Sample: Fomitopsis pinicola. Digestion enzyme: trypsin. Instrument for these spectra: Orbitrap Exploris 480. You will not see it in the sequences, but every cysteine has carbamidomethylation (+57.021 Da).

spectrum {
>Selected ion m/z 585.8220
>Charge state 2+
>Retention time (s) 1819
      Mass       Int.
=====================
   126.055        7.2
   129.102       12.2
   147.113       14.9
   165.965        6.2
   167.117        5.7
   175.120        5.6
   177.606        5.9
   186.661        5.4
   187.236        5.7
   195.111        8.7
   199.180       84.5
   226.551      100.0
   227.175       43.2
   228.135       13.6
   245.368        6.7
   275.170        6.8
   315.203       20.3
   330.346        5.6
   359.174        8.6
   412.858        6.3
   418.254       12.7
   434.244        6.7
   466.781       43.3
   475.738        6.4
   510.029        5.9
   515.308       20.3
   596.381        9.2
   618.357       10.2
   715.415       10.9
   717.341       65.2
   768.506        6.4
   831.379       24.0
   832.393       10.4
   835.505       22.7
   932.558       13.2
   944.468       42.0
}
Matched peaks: 147.113 = y1 +K; 275.170 = y2 +Q; 717.341 = y6; 359.174 = y6++; 831.379 = y7 +N; 944.468 = y8 +L; 227.175 = b2 +II; 129.102 = y1-H2O; 199.180 = a2; 228.135 = internal LN
First choice: IILNPSEEQK
Estimated probability: 99%
Modified residues: none
Theoretical neutral mass: 1169.6292 Da
Error: +0.2 ppm
Share of listed intensity explained: 46%
Cleavages seen: 5 of 9
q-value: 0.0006
Order not shown by the fragments: P5-E8
Likely co-fragmented peptide: AAPPPAAPAIPAK, charge 2, m/z 586.35; its peaks: 315.203 = y3; 596.381 = y6; 835.505 = y9; 932.558 = y10